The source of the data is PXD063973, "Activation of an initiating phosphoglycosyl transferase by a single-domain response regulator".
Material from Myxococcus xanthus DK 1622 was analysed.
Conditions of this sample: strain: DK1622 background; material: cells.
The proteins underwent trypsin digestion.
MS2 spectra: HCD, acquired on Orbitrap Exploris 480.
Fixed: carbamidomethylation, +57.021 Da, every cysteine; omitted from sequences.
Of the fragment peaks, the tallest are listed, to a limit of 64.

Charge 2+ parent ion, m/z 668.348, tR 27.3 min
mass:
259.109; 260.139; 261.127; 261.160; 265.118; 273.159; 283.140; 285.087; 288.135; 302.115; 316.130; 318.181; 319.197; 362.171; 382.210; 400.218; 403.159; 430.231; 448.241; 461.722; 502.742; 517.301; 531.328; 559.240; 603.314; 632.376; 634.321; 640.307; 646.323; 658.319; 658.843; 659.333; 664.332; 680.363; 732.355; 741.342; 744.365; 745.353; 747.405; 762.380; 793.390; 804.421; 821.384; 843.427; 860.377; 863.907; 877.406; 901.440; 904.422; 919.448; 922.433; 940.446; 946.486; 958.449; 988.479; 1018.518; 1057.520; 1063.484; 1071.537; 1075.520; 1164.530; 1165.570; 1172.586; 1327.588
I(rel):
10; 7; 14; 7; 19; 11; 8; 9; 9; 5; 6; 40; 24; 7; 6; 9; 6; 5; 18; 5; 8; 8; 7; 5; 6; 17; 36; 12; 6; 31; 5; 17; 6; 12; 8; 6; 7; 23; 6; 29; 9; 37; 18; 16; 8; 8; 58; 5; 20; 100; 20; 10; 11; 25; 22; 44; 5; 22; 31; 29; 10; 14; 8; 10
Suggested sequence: GLFVDGDTSGLVR
Confidence: confident, 99%
Runners-up: none close
Matched intensity: 29%; Bond coverage: 7 of 12; From protein: Hsp33 family protein (MXAN_1073, Q1DDE0); Protein positions: 75-87; Protein's organism: Myxococcus xanthus; Precursor neutral mass: 1334.681 Da
Explained peaks: 318.181 -> b3, 362.171 -> internal FVD, 531.328 -> y5, 632.376 -> y6, 659.333 -> precursor-H2O++, 747.405 -> y7, 804.421 -> y8, 901.440 -> y9-H2O, 919.448 -> y9, 1018.518 -> y10, 1165.570 -> y11
Probable co-eluting peptide: EFGDKVYTWDQWEATK, 3+, precursor 668.31. Ions: 319.197 -> y3, 448.241 -> y4, 634.321 -> y5, 762.380 -> y6, 877.406 -> y7, 940.446 -> b8, 1063.484 -> y8, 1164.530 -> y9, 1327.588 -> y10